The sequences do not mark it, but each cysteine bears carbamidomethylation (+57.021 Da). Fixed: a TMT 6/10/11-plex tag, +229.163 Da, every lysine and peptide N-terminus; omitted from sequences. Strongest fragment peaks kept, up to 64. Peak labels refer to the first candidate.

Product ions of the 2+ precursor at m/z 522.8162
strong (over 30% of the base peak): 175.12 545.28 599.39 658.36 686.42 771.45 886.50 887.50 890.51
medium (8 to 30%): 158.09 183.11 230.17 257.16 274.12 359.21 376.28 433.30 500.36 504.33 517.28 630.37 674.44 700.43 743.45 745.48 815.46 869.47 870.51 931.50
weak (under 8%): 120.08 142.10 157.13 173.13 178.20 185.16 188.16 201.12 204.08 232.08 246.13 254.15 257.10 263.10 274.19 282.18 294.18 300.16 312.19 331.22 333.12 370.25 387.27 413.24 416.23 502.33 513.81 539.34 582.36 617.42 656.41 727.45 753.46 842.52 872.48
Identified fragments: y1 +R = 175.12; y2 +V = 274.19; y3 +L = 387.27; y4 +L = 500.36; y6 +GE = 686.42; b1 +E = 359.21; b2 +G = 416.23; b3 +E = 545.28; b4 +L = 658.36; b5 +L = 771.45; b6 +V = 870.51; y1-NH3 = 158.09; y2-NH3 = 257.16; y3-NH3 = 370.25; a1 = 331.22; a3 = 517.28; a4 = 630.37; a5 = 743.45; a6 = 842.52; precursor-H2O^2+ = 513.81; GEL internal = 300.16; GELL internal = 413.24; cleaved tag = 230.17
Shortlist:
1) EGELLVR (confidence 0.99)
PTMs: only the fixed ones; Theoretical neutral mass: 1043.6178 Da; Matched intensity: 53%; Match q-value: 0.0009; Order not fixed by the main ion series: none

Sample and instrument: This one is from Mus musculus. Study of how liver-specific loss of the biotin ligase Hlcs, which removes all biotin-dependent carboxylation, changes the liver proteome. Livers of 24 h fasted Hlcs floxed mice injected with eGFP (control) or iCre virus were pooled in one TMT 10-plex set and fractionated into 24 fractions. Conditions of this sample: run type: fraction series; material: liver; genotype: Hlcs floxed; time: 24 h fasted; tmt mix: eGFP-injected control and iCre-injected Hlcs liver knockout; fraction: 24. Peptides were produced with trypsin as the protease. Instrument = Orbitrap Fusion Lumos; fragmentation = HCD.